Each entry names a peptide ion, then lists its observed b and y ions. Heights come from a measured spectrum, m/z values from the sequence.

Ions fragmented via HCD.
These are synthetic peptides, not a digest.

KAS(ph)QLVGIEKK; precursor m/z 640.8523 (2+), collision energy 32
147.113=100 = y1 | 200.139=74 = b2 | 275.208=77 = y2 | 404.250=51 = y3
574.356=92 = y5 | 608.280=15 = b5 | 673.424=51 = y6 | 707.349=13 = b6
764.370=13 = b7 | 786.508=36 = y7 | 877.454=23 = b8 | 914.567=51 = y8
1006.497=41 = b9 | 1081.565=15 = y9 | 1134.592=13 = b10

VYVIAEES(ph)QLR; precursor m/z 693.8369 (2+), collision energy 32
175.119=10 = y1 | 263.139=100 = b2 | 288.203=3 = y2 | 362.207=32 = b3
416.262=5 = y3 | 456.695=2 = y7²⁺ | 475.292=1 = b4 | 513.237=2 = y8²⁺
583.260=4 = y4 | 712.303=3 = y5 | 841.345=5 = y6 | 912.382=40 = y7
1025.466=26 = y8 | 1124.535=17 = y9 | 1287.598=2 = y10

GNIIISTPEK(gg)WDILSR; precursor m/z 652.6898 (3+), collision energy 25
172.072=40 = b2 | 175.119=3 = y1 | 262.151=6 = y2 | 285.156=57 = b3
375.235=9 = y3 | 395.216=1 = y6²⁺ | 398.240=29 = b4 | 488.319=8 = y4
511.324=8 = b5 | 516.285=3 = y7²⁺ | 598.356=2 = b6 | 603.346=13 = y5
629.333=88 = y9²⁺ | 679.857=32 = y10²⁺ | 699.404=1 = b7 | 723.373=52 = y11²⁺
779.915=100 = y12²⁺ | 789.425=16 = y6 | 791.417=2 = b13²⁺ | 836.457=73 = y13²⁺
892.999=12 = y14²⁺ | 1031.563=4 = y7 | 1167.637=1 = b10 | 1257.659=15 = y9
1358.706=2 = y10 | 1445.738=2 = y11

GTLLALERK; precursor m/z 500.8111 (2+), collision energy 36
147.113=2 = y1 | 159.076=7 = b2 | 272.160=9 = b3 | 273.174=1 = y4²⁺
303.214=9 = y2 | 308.692=3 = y5²⁺ | 365.235=7 = y6²⁺ | 385.245=2 = b4
421.777=3 = y7²⁺ | 432.257=9 = y3 | 545.341=33 = y4 | 616.378=100 = y5
729.462=53 = y6 | 842.546=12 = y7

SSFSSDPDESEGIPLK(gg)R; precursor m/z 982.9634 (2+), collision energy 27
175.071=2 = b2 | 175.119=7 = y1 | 322.140=6 = b3 | 409.172=8 = b4
417.257=5 = y2 | 530.341=2 = y3 | 611.231=13 = b6 | 627.394=100 = y4
677.852=19 = y11²⁺ | 735.365=3 = y12²⁺ | 740.478=3 = y5 | 778.881=3 = y13²⁺
797.499=18 = y6 | 822.397=6 = y14²⁺ | 823.310=2 = b8 | 895.908=7 = b16²⁺
926.542=8 = y7 | 939.447=1 = y16²⁺ | 952.353=5 = b9 | 1013.574=17 = y8
1142.616=9 = y9 | 1168.428=2 = b11 | 1225.449=3 = b12 | 1257.643=5 = y10
1338.533=10 = b13 | 1354.696=67 = y11 | 1469.723=10 = y12 | 1556.755=8 = y13
1643.787=3 = y14

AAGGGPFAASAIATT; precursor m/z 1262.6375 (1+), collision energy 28
257.124=1 = b4 | 314.146=4 = b5 | 411.199=5 = b6 | 558.267=55 = b7
563.304=1 = y6 | 629.304=86 = b8 | 634.341=2 = y7 | 700.341=74 = b9
705.378=3 = y8 | 787.373=42 = b10 | 858.410=77 = b11 | 949.499=9 = y10
971.495=100 = b12 | 1006.520=5 = y11 | 1042.532=50 = b13 | 1063.542=2 = y12
1120.563=7 = y13 | 1143.579=22 = b14

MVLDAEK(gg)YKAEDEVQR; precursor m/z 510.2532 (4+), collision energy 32
175.119=12 = y1 | 231.116=34 = b2 | 303.178=43 = y2 | 344.200=4 = b3
402.246=31 = y3 | 459.227=6 = b4 | 487.749=10 = y8²⁺ | 503.583=3 = y11³⁺
527.262=4 = y12³⁺ | 530.264=4 = b5 | 531.289=27 = y4 | 565.604=7 = y13³⁺
569.280=10 = y9²⁺ | 603.299=7 = y14³⁺ | 646.315=26 = y5 | 690.349=34 = y10²⁺
754.871=18 = y11²⁺ | 775.358=13 = y6 | 790.389=49 = y12²⁺ | 846.395=39 = y7
847.903=100 = y13²⁺ | 904.445=19 = y14²⁺ | 974.490=14 = y8 | 1137.553=11 = y9

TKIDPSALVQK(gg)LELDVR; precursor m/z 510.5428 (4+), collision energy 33
175.119=21 = y1 | 230.150=12 = b2 | 274.187=53 = y2 | 389.214=53 = y3
458.261=31 = b4 | 470.277=17 = b12³⁺ | 493.785=19 = y7²⁺ | 502.298=76 = y4
555.314=11 = b5 | 557.814=32 = y8²⁺ | 607.349=45 = y9²⁺ | 631.341=90 = y5
642.346=28 = b6 | 663.891=24 = y10²⁺ | 699.409=10 = y11²⁺ | 713.383=100 = b7
744.425=87 = y6 | 826.467=42 = b8 | 986.563=47 = y7 | 1114.621=19 = y8